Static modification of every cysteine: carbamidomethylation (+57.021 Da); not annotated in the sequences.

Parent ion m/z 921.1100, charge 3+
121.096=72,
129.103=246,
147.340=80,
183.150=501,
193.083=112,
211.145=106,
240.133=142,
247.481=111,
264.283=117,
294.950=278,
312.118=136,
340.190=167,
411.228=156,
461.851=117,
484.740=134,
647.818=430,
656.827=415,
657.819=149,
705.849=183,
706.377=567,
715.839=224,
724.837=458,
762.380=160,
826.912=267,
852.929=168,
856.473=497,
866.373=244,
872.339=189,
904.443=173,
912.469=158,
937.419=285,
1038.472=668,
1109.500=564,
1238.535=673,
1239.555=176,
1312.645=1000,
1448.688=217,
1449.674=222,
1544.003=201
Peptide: EKKPAEQAEETAPIEATATKEEEGSS at M+1
Probability: 0.90
Explained intensity: 62%
From protein: Mitochondrial intermembrane space import and assembly protein 40 (CHCHD4, Q8N4Q1)
Residues: 117-142
Protein's organism: Homo sapiens
Observed mass: 2760.308 Da (M+1 peak)
Order not fixed by the main ion series: E1-A12, P13-I14, T19-G24
Assigned peaks: 183.150: int. PI-CO, 193.083: y(2), 211.145: int. PI, 240.133: b(2)-H2O, 340.190: int. PIE, 411.228: int. APIE, 647.818: b(12)-H2O++, 656.827: b(12)++, 715.839: y(14)-H2O++, 724.837: y(14)++, 852.929: b(16)-H2O++, 866.373: y(8), 912.469: b(17)++, 937.419: y(9), 1038.472: y(10), 1109.500: y(11), 1238.535: y(12), 1312.645: b(12), 1448.688: y(14)

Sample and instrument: Organism: Homo sapiens. How were the ions fragmented? By HCD.